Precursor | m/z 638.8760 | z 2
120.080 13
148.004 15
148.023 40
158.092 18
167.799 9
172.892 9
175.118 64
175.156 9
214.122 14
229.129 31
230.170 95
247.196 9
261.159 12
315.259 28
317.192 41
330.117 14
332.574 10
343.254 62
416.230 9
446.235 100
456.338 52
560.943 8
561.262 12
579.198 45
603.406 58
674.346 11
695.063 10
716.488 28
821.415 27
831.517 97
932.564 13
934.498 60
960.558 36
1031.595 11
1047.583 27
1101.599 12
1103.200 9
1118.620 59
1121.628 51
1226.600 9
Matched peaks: 175.118 (y1 +R) | 317.192 (y3 +AA) | 446.235 (y4 +E) | 561.262 (y5 +D) | 674.346 (y6 +L) | 821.415 (y7 +F) | 934.498 (y8 +L) | 343.254 (b1 +[TMT6plex]-L) | 456.338 (b2 +L) | 603.406 (b3 +F) | 716.488 (b4 +L) | 831.517 (b5 +D) | 960.558 (b6 +E) | 1031.595 (b7 +A) | 158.092 (y1-NH3) | 229.129 (y2-NH3) | 315.259 (a1) | 932.564 (a6) | 261.159 (int(LF)) | 120.080 (Imm-F) | 230.170 (tag ion)
Potential peptides:
1. [TMT6plex]-LLFLDEAAR: very high, 99%
Theoretical neutral mass: 1275.7390 Da; Mass error: -1.2 ppm; Intensity explained: 70%; Bond coverage: 8 of 8; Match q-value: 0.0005; Observed mass: 1275.737 Da

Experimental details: The proteins had been digested by trypsin. The instrument used was Orbitrap Fusion Lumos.